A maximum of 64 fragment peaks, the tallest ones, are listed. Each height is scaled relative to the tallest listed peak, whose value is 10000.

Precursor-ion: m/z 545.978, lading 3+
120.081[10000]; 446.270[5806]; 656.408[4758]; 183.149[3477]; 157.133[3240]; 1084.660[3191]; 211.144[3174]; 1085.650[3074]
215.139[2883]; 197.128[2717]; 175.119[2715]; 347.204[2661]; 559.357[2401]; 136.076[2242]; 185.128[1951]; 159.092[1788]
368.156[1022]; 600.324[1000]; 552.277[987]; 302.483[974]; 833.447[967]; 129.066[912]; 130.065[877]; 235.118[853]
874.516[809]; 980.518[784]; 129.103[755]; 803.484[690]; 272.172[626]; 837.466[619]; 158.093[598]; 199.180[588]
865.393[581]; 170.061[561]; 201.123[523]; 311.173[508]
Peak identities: 175.119 = y1 +R, 347.204 = y3 +AT, 446.270 = y4 +V, 559.357 = y5 +L, 656.408 = y6 +P, 803.484 = y7 +F, 874.516 = y8 +A, 1084.660 = y10 +PL, 185.128 = b2 +IA, 552.277 = b5 +TEH, 833.447 = b8 +PLA, 980.518 = b9 +F, 158.093 = y1-NH3, 157.133 = a2, 183.149 = int(PL-CO), 211.144 = int(PL), 235.118 = int(HP), 368.156 = int(TEH), 120.081 = imm. F
Plausible peptides:
- IATEHPLAFPLVATR (99%)
Theoretical neutral mass: 1634.9144 Da; Cleavages seen: 9 of 14; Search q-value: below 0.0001; Stretches of unproven order: I1-A2, T3-H5, P6-L7, A13-T14

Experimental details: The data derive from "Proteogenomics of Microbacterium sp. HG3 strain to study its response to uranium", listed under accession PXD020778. The analysed material came from Microbacterium sp. Sample details: strain: HG3. Enzyme used for proteolysis: trypsin. MS/MS acquired on Q Exactive HF.